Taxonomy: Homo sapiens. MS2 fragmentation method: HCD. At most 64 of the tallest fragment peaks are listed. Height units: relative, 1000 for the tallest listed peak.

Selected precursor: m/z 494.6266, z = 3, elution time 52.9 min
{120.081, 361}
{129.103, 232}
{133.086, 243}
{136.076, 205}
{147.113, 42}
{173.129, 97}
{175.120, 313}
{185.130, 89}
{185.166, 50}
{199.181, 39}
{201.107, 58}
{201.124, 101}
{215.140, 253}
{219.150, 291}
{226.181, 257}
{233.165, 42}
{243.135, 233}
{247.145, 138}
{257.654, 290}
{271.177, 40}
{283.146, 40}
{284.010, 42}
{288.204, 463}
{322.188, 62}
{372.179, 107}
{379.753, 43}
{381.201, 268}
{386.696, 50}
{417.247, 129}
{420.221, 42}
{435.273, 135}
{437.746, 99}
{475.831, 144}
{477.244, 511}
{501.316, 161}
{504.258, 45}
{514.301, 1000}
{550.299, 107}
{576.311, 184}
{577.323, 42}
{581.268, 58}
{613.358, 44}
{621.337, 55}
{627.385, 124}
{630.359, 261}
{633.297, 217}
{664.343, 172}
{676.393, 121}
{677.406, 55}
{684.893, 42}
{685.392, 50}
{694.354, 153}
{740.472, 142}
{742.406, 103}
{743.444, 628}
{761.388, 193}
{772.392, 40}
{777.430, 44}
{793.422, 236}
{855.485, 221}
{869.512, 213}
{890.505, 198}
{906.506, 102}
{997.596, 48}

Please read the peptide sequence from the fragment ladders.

A neutral mass of 1480.858 Da follows from the precursor at m/z 494.6266 with charge 3+.

In the y series, reading runs from the C-terminus and begins at water plus a proton (19.018):
y1 175.120: +156.102 = R
y2 288.204: +113.084 = L/I
y3 417.247: +129.043 = E
y4 514.301: +97.054 = P
y5 627.385: +113.084 = L/I
y6 740.472: +113.087 = L/I
y7 869.512: +129.040 = E
End of the y ladder to MH+: 612.35 = a stretch of undetermined residues

From a start of one proton (1.007), the b ions read from the N-terminal end:
b2 243.135: +242.128 = maybe E + L/I, or K + N; order not shown
b3 372.179: +129.044 = E
b5 613.358: +241.179 = maybe K + L/I; order not shown
b6 742.406: +129.048 = E
b7 855.485: +113.079 = L/I

Putting the steps together: [242.128 Da]E[241.179 Da]ELLPELR. This is not a full sequence. L stands for leucine or isoleucine, which have the same mass.

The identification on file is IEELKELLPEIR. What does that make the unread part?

Gap 242.128 -> IE (242.127)
Gap 241.179 -> LK (241.179)
Total: 1480.850 Da calculated, 1480.858 Da from the precursor.

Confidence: high
Labelled peaks: 175.120 -> y1, 215.140 -> a2, 243.135 -> b2, 257.654 -> y4²⁺, 271.177 -> y2-NH3, 288.204 -> y2, 372.179 -> b3, 417.247 -> y3, 514.301 -> y4, 613.358 -> b5, 627.385 -> y5, 684.893 -> y11²⁺, 685.392 -> y11²⁺ 13C, 740.472 -> y6, 742.406 -> b6, 855.485 -> b7, 869.512 -> y7